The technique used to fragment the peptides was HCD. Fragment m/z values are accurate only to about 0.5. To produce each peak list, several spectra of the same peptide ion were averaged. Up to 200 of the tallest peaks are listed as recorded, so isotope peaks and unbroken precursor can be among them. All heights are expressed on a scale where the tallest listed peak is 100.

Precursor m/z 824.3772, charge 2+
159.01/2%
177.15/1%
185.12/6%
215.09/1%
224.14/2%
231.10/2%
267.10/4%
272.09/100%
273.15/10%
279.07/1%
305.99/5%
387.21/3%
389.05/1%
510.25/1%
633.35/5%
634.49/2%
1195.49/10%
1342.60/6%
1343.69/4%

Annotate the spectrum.
272.09: y2, 1195.49: y10, 1342.60: y11, 633.35: y5, 305.99: b3, 1343.69: y11 M+1, 387.21: y3, 634.49: y5 M+1, 159.01: b2, 510.25: b5

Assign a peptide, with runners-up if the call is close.
1. GTM(ox)FGYNDLFVDPR: confident

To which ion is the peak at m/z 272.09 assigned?
m/z 272.09 = y2; the last 2 residues (PR), charge 1+.

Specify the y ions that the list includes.
y2, y3, y5, y10 and y11.